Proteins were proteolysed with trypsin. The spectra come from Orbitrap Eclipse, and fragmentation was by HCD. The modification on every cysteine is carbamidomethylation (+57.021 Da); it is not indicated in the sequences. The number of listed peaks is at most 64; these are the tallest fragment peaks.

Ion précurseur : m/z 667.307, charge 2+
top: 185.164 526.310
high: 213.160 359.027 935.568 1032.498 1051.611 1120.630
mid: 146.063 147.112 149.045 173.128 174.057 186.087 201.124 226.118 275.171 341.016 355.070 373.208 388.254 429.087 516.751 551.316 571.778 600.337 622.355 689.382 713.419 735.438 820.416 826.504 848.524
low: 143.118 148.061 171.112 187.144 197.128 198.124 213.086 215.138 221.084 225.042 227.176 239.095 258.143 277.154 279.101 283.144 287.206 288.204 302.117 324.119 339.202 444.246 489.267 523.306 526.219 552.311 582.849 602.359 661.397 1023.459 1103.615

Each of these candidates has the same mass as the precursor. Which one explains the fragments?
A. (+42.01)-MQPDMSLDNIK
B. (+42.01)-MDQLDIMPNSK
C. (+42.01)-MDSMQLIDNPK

A

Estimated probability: 99%
Peak labels: a1 146.063, y1 147.112, b1 174.057, b2 302.117, y4 489.267, y9(2+) 516.751, y10-H2O(2+) 571.778, y5 602.359, y6 689.382, y7 820.416, y9 1032.498
Probable second peptide in the scan: LVGQSIIAYLQK (2+), giving b2 213.160, y2 275.171, y3 388.254, y4 551.316, y5 622.355, y6 735.438, y7 848.524, y10 1120.630